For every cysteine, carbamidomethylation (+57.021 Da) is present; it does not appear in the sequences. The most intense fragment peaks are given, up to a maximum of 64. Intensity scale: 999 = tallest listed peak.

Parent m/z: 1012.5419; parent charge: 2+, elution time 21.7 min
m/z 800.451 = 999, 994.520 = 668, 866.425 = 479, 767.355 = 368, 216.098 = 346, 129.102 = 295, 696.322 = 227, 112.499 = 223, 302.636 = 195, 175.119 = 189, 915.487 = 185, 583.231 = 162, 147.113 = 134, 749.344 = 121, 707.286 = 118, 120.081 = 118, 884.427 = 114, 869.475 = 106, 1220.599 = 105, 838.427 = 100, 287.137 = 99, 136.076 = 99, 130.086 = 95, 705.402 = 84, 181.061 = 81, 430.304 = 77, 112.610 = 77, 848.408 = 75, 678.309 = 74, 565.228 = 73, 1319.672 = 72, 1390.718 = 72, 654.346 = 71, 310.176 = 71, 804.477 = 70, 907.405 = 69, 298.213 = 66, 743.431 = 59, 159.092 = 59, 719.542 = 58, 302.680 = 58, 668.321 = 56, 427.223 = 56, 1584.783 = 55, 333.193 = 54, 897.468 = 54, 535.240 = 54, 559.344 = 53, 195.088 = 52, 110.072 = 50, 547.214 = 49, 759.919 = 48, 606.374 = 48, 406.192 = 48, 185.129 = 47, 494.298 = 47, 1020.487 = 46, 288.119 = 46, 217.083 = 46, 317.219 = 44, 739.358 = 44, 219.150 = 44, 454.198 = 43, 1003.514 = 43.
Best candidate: ALLAAGHAVTVLTVGDEGSDK
Chance of being right: 0.99
PTMs: none
Precursor mass error: +5.3 ppm
Backbone bonds with an ion: 12 of 20
Source protein: NAD-dependent epimerase/dehydratase domain-containing protein (LOC100829026, I1H2M6)
Location: 87-107
Organism: Brachypodium distachyon
Neutral mass: 2023.069 Da
What each peak is:
| m/z | ion |
|---|---|
| 110.072 | imm(H) |
| 129.102 | y1-H2O |
| 130.086 | y1-NH3 |
| 147.113 | y1 |
| 185.129 | b2 |
| 298.213 | b3 |
| 406.192 | y4 |
| 535.240 | y5 |
| 559.344 | b12++ |
| 705.402 | b8 |
| 707.286 | y7 |
| 804.477 | b9 |
| 907.405 | y9 |
| 1020.487 | y10 |
| 1220.599 | y12 |
| 1319.672 | y13 |
| 1390.718 | y14 |
| 1584.783 | y16 |

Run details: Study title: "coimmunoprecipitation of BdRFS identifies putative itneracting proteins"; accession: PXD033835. The origin of the sample is Brachypodium distachyon. Sample conditions: material: leaf; health: healthy; extract: co-immunoprecipitation eluate, in-gel trypsin digest. Peptides were produced with trypsin as the protease. Fragmentation by HCD; spectra measured on Q Exactive HF.